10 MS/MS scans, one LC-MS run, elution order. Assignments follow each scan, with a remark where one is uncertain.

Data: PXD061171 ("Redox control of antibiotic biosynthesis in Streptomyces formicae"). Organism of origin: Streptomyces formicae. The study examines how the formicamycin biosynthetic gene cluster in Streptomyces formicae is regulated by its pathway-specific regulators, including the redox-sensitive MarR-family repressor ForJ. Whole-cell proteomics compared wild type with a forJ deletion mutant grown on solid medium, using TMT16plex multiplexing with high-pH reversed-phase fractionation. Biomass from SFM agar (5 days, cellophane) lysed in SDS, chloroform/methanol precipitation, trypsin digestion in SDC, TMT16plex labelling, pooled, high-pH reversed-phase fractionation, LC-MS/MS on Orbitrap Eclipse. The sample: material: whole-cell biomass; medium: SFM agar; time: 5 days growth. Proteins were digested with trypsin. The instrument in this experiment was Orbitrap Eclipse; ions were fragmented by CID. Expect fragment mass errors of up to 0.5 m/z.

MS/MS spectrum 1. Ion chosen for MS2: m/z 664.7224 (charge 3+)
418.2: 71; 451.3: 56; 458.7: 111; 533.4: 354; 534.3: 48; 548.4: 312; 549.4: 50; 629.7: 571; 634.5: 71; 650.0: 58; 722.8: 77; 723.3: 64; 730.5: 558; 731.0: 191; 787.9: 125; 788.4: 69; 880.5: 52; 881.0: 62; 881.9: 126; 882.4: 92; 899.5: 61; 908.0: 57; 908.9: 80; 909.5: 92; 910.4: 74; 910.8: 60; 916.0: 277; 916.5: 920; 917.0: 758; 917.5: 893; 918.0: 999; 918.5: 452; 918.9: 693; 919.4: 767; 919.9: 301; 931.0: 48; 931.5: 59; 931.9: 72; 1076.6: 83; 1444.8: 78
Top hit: (+304.21)-IDLNRPGC(+57.02)TLPK(+304.21)
P(correct): 0.60
Other possibilities: something unlisted (prob. 0.40)
Explained peaks: 418.2 [b1], 451.3 [y1], 458.7 [b5²⁺], 533.4 [b2], 534.3 [b2 M+1], 548.4 [y2], 549.4 [y2 M+1], 722.8 [b10²⁺], 730.5 [y10²⁺], 787.9 [y11²⁺], 899.5 [b5-NH3], 916.5 [b5], 1076.6 [y7], 1444.8 [b10]

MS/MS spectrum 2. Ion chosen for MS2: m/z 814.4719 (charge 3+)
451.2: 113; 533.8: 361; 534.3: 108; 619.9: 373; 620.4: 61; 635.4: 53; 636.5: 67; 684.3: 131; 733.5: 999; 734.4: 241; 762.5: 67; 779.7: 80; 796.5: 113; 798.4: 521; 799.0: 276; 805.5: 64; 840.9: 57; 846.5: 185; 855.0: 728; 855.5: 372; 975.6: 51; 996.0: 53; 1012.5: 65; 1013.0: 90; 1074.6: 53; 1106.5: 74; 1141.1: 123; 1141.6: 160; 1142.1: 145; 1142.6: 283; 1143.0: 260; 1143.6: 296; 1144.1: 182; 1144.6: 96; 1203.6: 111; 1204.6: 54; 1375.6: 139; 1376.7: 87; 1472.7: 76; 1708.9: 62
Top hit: (+304.21)-ITK(+304.21)N(+0.98)GDEVELPGQK(+304.21)
P(correct): 0.98
Other possibilities: none close
Elemental formula: C89[13C]21H184N20[15N]6O34
Explained intensity: 61%
Cleavages seen: 8 of 13
Explained peaks: 451.2 [y1], 533.8 [b4²⁺], 619.9 [b6²⁺], 684.3 [b7²⁺], 733.5 [y4], 734.4 [y4 M+1], 798.4 [b9²⁺], 846.5 [y5], 855.0 [b10²⁺], 975.6 [y6], 996.0 [b13²⁺], 1013.0 [y13²⁺], 1074.6 [y7], 1106.5 [b5-NH3], 1203.6 [y8], 1204.6 [y8 M+1], 1375.6 [y10], 1376.7 [y10 M+1], 1472.7 [y11-H2O], 1708.9 [b10]

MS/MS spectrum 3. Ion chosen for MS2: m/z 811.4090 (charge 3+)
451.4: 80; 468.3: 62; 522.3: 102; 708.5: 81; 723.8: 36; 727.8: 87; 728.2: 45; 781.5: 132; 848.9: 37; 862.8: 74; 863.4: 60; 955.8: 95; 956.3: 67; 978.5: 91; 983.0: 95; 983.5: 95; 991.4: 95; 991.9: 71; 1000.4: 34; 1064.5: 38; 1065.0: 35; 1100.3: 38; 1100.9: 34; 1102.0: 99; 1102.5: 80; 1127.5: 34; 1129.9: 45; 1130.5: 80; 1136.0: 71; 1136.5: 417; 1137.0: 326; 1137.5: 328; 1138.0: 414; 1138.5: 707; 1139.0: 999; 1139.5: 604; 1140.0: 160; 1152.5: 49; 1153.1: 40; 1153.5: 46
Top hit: no reliable match

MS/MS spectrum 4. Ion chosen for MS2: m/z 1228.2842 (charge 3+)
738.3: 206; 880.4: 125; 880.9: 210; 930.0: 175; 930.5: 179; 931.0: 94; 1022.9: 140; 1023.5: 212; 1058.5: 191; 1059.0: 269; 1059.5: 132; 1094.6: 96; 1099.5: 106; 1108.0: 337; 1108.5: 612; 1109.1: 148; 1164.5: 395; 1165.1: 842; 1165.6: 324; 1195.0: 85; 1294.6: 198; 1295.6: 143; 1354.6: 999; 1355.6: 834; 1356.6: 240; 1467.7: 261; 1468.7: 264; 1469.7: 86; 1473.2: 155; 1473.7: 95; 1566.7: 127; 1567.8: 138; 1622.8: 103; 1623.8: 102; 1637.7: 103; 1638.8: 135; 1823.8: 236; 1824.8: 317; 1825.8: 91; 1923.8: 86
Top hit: (+304.21)-TNAFGEAAIDLSAGHVGEAVLPGTFVDYESSPR isolated at M+1
P(correct): 0.90
Other possibilities: none close
Elemental formula: C157[13C]7H250N40[15N]2O54
Explained intensity: 71%
Cleavages seen: 11 of 32
Explained peaks: 738.3 [y6 or b4], 880.9 [b15²⁺], 930.5 [b16²⁺], 1023.5 [b18²⁺], 1058.5 [b19²⁺], 1094.6 [y21²⁺], 1099.5 [y9], 1108.5 [b20²⁺], 1165.1 [b21²⁺], 1195.0 [y23²⁺], 1294.6 [b10], 1295.6 [b10 M+1], 1354.6 [y12], 1355.6 [y12 M+1], 1467.7 [y13], 1468.7 [y13 M+1], 1473.2 [y29²⁺ or b27²⁺], 1566.7 [y14], 1567.8 [y14 M+1], 1622.8 [b14], 1623.8 [b14 M+1], 1637.7 [y15], 1638.8 [y32²⁺], 1823.8 [y17], 1824.8 [y17 M+1]

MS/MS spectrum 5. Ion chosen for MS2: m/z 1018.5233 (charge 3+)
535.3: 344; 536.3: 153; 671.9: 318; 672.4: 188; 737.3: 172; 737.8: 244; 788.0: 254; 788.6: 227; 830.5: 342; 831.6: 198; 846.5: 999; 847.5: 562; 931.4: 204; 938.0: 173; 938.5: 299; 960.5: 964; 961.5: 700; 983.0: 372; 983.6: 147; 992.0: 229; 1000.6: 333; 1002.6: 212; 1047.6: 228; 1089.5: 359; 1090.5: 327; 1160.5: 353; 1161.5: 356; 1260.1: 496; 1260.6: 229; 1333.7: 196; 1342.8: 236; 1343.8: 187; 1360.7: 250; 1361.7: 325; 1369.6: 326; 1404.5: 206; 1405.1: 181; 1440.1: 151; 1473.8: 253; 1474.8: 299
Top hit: (+304.21)-ALELVTADGSVLTC(+57.02)SAAENPDVFAAAR isolated at M+1
P(correct): 0.75
Other possibilities: (+304.21)-ALELVTADGSVLTC(+57.02)SAAEN(+0.98)PDVFAAAR (prob. 0.15)
A deamidated peptide is hard to tell from a heavier isotope of the unmodified one.
Explained peaks, taking the likeliest candidate: 535.3 [y5], 536.3 [y5 M+1], 788.0 [b13²⁺], 830.5 [b5], 831.6 [b5 M+1], 846.5 [y8], 847.5 [y8 M+1], 938.0 [b16-H2O²⁺], 960.5 [y9], 961.5 [y9 M+1], 1002.6 [b7], 1089.5 [y10], 1160.5 [y11], 1161.5 [y23²⁺], 1260.1 [b22²⁺], 1333.7 [b23²⁺], 1342.8 [b11-H2O], 1343.8 [b11-H2O M+1], 1360.7 [b11], 1404.5 [b25²⁺], 1440.1 [b26²⁺], 1473.8 [b12]

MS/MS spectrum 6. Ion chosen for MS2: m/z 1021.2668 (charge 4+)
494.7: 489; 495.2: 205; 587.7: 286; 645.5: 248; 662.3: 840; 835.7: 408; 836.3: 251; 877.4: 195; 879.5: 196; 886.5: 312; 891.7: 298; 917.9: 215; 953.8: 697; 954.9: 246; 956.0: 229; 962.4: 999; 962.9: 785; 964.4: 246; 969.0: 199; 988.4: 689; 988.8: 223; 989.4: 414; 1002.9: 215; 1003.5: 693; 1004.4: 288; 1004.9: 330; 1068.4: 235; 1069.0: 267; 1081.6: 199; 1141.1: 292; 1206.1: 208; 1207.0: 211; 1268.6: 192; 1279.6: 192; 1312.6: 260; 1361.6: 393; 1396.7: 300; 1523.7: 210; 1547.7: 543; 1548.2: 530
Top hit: (+304.21)-LDAAGFTTSVQQFTSSGATGYNLVADWPGGDPNK(+304.21) isolated at M+1
P(correct): 0.90
Other possibilities: none close
Elemental formula: C169[13C]14H276N42[15N]4O59
Explained intensity: 40%
Cleavages seen: 12 of 33
Explained peaks: 494.7 [y7²⁺], 587.7 [y8²⁺], 645.5 [y9²⁺], 662.3 [y3], 879.5 [b6], 886.5 [b14²⁺], 891.7 [y6], 988.4 [y7], 1069.0 [y18²⁺], 1081.6 [b8], 1206.1 [y21²⁺], 1279.6 [y22²⁺], 1361.6 [b24²⁺], 1396.7 [b25²⁺], 1523.7 [b12], 1547.7 [b27²⁺]

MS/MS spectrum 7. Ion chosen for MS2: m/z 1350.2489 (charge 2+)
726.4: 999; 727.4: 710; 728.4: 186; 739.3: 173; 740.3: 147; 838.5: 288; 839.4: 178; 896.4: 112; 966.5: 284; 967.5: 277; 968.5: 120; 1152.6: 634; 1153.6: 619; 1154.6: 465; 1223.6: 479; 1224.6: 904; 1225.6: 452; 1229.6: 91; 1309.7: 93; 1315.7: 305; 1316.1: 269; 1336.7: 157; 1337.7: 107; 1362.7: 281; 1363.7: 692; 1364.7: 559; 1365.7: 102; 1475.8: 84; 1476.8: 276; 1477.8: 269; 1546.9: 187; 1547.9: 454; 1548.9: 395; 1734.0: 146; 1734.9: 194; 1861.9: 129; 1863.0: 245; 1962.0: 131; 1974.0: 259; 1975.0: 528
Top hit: (+304.21)-YAAEVGAWALPLPTIDPQ(+0.98)VVQR
P(correct): 0.45
Other possibilities: (+304.21)-YAAEVGAWALPLPTIDPQVVQ(+0.98)R (prob. 0.40)
Explained peaks, taking the likeliest candidate: 727.4 [y6], 728.4 [y6 M+1], 739.3 [b4], 838.5 [b5], 839.4 [b5 M+1], 966.5 [b7], 1152.6 [b8], 1223.6 [b9], 1336.7 [b10], 1337.7 [b10 M+1], 1363.7 [y12], 1364.7 [y12 M+1], 1476.8 [y13], 1477.8 [y13 M+1], 1546.9 [b12], 1547.9 [y14], 1548.9 [y14 M+1], 1734.0 [y15], 1734.9 [y15 M+1], 1861.9 [y17]

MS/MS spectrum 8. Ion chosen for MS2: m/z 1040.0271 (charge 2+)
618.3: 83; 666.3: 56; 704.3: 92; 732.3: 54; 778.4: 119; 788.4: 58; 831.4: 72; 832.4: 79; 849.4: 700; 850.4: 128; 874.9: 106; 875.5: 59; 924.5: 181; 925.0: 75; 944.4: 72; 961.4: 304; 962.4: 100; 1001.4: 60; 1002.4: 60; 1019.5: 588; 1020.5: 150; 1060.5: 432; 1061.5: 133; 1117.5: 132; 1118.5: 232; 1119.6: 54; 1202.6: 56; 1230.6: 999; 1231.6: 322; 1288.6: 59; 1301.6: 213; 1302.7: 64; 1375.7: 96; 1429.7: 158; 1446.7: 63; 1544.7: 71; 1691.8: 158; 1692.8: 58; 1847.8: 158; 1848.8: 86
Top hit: AVGQGYASGLRGIAQDFGVNV
P(correct): 0.90
Other possibilities: none close
Elemental formula: C91H143N27O29
Explained intensity: 81%
Cleavages seen: 10 of 20
Explained peaks: 778.4 [y7], 831.4 [y8-H2O], 832.4 [y8-NH3], 849.4 [y8], 850.4 [y8 M+1], 874.9 [b18²⁺], 924.5 [b19²⁺], 944.4 [y9-H2O], 962.4 [y9], 1001.4 [y10-H2O], 1019.5 [y10], 1020.5 [y10 M+1], 1060.5 [b11], 1061.5 [b11 M+1], 1117.5 [b12], 1202.6 [a13], 1230.6 [b13], 1231.6 [b13 M+1], 1288.6 [y12], 1301.6 [b14], 1302.7 [b14 M+1], 1429.7 [b15], 1544.7 [b16], 1691.8 [b17], 1692.8 [b17 M+1], 1847.8 [b19], 1848.8 [b19 M+1]

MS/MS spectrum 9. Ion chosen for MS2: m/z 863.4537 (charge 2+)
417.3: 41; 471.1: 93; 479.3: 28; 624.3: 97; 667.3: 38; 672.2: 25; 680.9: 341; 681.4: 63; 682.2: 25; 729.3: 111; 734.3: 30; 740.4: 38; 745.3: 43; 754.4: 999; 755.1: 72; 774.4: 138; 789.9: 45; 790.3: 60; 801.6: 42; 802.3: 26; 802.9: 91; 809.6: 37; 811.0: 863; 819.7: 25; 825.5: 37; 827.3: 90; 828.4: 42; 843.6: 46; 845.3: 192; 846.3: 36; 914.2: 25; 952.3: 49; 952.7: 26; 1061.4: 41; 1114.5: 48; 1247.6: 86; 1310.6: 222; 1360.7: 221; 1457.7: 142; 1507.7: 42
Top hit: (+304.21)-INEIDGDWLFLS
P(correct): 0.90
Other possibilities: none close
Elemental formula: C74[13C]7H121N15[15N]2O24
Explained intensity: 13%
Cleavages seen: 5 of 11
Explained peaks: 479.3 [y4], 774.4 [b4], 952.3 [y8], 1061.4 [b7], 1247.6 [b8], 1360.7 [b9], 1507.7 [b10]

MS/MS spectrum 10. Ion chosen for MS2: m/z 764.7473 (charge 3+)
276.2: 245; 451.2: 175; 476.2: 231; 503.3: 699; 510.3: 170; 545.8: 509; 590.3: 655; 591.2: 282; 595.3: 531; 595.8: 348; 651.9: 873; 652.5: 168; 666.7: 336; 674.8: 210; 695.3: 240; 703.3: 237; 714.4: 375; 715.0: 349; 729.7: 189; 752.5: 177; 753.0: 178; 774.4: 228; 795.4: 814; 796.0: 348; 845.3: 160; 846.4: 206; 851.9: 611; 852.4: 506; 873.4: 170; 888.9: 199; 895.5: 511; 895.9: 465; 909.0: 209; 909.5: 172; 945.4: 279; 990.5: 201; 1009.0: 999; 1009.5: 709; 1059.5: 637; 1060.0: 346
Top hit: (+304.21)-AATADDAVAVLSEALSNITR
P(correct): 0.90
Other possibilities: none close
Elemental formula: C91[13C]7H167N25[15N]2O35
Explained intensity: 54%
Cleavages seen: 11 of 19
Explained peaks: 276.2 [y2], 503.3 [y4], 510.3 [b8²⁺], 590.3 [y5], 591.2 [y5 M+1], 595.3 [b10²⁺], 651.9 [b11²⁺], 695.3 [b12²⁺], 703.3 [y6], 774.4 [y7], 795.4 [b14²⁺], 851.9 [b15²⁺], 873.4 [y17²⁺], 895.5 [b16²⁺], 990.5 [y9], 1009.0 [b18²⁺], 1059.5 [b19²⁺]